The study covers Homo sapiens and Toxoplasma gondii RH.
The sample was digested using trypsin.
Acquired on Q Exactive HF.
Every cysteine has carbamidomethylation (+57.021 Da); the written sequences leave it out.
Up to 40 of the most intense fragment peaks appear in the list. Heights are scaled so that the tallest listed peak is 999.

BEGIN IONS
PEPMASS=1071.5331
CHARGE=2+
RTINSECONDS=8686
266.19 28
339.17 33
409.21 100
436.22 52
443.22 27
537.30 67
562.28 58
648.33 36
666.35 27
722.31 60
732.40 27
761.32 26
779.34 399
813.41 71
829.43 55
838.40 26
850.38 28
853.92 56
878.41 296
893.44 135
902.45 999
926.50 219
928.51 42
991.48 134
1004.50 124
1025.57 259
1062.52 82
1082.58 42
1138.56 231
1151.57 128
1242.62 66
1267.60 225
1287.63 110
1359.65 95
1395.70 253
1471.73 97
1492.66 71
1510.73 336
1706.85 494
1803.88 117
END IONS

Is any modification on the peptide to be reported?
Yes. Modification entry: cyclisation to pyroglutamate on the N-terminus.

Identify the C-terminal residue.
K, lysine.

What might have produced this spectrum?
#1 (pyro)-QNLPPVDKEFIVGCTQEGK, 99%

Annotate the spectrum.
b3: 339.17
int. PPVD: 409.21
b4: 436.22
y4-H2O: 443.22
int. PPVDK: 537.30
y5: 562.28
int. PPVDKE: 666.35
y6: 722.31
y7: 779.34
y15++: 853.92
y8: 878.41
y16-H2O++: 893.44
y16++: 902.45
y9: 991.48
b9: 1004.50
prec-H2O++: 1062.52
y10: 1138.56
b10: 1151.57
y11: 1267.60
y12: 1395.70
y13: 1510.73
y15: 1706.85
y16: 1803.88

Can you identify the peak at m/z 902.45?
You are looking at y16++ at m/z 902.45, which corresponds to the last 16 residues (PPVDKEFIVGCTQEGK), charge 2+.

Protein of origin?
SAG-related sequence SRS51 (TGVEG_308840, A0A125YTX9, Toxoplasma gondii), residues 285 to 303 (other genes whose proteins hold it: 1).

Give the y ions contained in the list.
y5, y6, y7, y8, y9, y10, y11, y12, y13, y15 and y16.